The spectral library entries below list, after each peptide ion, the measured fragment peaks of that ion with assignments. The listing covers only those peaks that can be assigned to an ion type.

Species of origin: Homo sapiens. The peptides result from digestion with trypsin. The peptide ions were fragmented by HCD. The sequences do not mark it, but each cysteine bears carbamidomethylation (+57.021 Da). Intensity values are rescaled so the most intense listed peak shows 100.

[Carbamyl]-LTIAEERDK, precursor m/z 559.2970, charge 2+
961.493 ... 29 "y(8)"
860.444 ... 37 "y(7)"
747.361 ... 100 "y(6)"
676.322 ... 35 "y(5)"
550.782 ... 47 "parent-NH3²⁺"
547.285 ... 23 "y(4)"
481.251 ... 26 "y(8)²⁺"
430.727 ... 29 "y(7)²⁺"
371.228 ... 15 "b(3)"
353.217 ... 20 "b(3)-H2O"
258.144 ... 55 "b(2)"
240.133 ... 32 "b(2)-H2O"
215.138 ... 28 "int. TI"
187.144 ... 29 "int. TI-CO"
157.097 ... 46 "b(1)"
147.112 ... 20 "y(1)"
130.086 ... 11 "y(1)-NH3"
129.102 ... 54 "a(1)"
102.055 ... 12 "E immonium"
Chance of being right: 0.99

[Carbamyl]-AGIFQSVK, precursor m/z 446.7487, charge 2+
778.439 ... 58 "y(7)"
608.339 ... 100 "y(5)"
461.272 ... 14 "y(4)"
333.212 ... 21 "y(3)"
285.155 ... 11 "b(3)"
257.160 ... 22 "a(3)"
172.071 ... 13 "b(2)"
147.112 ... 53 "y(1)"
130.086 ... 25 "y(1)-NH3"
129.102 ... 47 "y(1)-H2O"
120.081 ... 66 "F immonium"
115.050 ... 21 "b(1)"
Chance of being right: 0.99